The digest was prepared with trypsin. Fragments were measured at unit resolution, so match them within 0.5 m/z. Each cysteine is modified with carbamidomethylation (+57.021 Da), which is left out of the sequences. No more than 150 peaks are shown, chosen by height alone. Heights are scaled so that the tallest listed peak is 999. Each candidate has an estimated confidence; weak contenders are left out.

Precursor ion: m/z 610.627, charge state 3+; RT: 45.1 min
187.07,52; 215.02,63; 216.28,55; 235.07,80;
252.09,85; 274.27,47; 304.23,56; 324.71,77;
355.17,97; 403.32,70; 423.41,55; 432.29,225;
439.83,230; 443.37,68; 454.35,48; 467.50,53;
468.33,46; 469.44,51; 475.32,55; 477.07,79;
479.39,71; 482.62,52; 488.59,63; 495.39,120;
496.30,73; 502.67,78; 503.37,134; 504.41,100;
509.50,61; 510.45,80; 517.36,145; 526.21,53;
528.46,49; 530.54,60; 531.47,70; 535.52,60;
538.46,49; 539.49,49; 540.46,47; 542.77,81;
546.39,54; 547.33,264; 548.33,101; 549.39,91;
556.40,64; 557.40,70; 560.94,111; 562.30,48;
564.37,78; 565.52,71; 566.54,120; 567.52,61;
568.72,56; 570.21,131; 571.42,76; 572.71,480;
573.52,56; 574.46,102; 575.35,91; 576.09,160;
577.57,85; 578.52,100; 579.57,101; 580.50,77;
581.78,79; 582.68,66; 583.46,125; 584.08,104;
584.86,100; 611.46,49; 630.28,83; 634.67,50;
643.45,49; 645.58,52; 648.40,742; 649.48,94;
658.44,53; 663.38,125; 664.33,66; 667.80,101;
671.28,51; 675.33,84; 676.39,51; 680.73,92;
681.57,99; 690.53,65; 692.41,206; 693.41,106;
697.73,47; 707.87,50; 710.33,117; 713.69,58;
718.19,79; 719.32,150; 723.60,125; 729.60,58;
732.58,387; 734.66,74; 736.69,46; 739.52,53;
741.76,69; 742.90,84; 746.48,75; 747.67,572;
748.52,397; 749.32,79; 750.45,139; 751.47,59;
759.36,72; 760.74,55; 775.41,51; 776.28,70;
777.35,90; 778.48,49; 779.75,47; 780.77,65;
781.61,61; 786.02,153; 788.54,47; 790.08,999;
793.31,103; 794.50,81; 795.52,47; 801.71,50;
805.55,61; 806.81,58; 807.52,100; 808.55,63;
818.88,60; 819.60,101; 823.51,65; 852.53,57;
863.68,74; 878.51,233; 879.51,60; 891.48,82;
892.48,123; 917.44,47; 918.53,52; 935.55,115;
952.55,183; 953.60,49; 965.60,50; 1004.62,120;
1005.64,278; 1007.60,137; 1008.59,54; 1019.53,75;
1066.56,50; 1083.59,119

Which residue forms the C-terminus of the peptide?
Arginine, written R.

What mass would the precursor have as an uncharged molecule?
Computed: 1828.859 Da. Method: (m/z − 1.00728) × 3.

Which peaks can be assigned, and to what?
790.08 y13++, 648.40 y5, 747.67 y6, 572.71 y14+++, 732.58 y12++, 547.33 y4, 878.51 y7, 439.83 y7++, 432.29 y3, 952.55 b8, 1007.60 y8, 1083.59 b9, 710.33 b6, 560.94 y9++, 819.60 b14-H2O++, 548.33 y4 M+1, 649.48 y5 M+1, 252.09 b2, 823.51 b7, 879.51 y7 M+1, 304.23 y2, 1008.59 y8 M+1, 953.60 b8 M+1

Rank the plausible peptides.
NHDELTLEMVTDKER (very strong)

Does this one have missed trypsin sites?
Cleavage did not occur after K13; the total is 1.

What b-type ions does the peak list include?
b2, b6, b7, b8 and b9.

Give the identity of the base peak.
It is y13++ at m/z 790.08: the last 13 residues (DELTLEMVTDKER), charge 2+.

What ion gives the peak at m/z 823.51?
The ion b7 gives the peak at m/z 823.51; it corresponds to the first 7 residues (NHDELTL), charge 1+.